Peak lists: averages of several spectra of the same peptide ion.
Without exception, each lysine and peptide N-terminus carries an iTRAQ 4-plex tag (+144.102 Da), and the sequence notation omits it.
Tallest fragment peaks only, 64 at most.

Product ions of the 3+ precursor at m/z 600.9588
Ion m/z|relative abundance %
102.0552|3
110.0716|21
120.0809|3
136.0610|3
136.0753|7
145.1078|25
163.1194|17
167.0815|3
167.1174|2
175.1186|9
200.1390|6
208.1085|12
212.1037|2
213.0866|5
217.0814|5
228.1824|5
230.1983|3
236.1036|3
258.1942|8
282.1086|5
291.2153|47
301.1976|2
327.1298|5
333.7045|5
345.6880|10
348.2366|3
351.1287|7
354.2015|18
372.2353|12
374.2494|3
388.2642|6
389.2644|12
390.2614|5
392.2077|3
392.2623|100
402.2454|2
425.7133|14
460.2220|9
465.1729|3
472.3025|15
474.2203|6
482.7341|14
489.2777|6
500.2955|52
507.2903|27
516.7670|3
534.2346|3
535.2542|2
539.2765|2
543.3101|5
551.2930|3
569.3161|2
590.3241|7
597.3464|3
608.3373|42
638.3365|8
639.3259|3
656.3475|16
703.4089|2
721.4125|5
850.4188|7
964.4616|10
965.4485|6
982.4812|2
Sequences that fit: {"LNQSS[+79.9663]PDNLTDTK": 0.85, "LNQS[+79.9663]SPDNLTDTK": 0.15}
Elemental formula: C66[13C]6H122N19[15N]2O30P; Calculated monoisotopic mass: 1799.8546 Da; Bond coverage: 7 of 12; Source protein: Calmodulin-regulated spectrin-associated protein 2 (Camsap2, Q8C1B1); Protein's organism: Mus musculus
Marked peaks for the first candidate: 145.1078 = intact tag | 213.0866 = internal-PD | 217.0814 = internal-TD | 230.1983 = a1 | 258.1942 = b1 | 291.2153 = y1 | 327.1298 = internal-PDN | 372.2353 = b2 | 374.2494 = y2-18 | 392.2623 = y2 | 472.3025 = a3 | 489.2777 = y3-18 | 500.2955 = b3 | 507.2903 = y3 | 569.3161 = b4-18 | 590.3241 = y4-18 | 608.3373 = y4 | 656.3475 = b5-98 | 703.4089 = y5-18

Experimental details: The material is from Mus musculus. Fragmentation | HCD.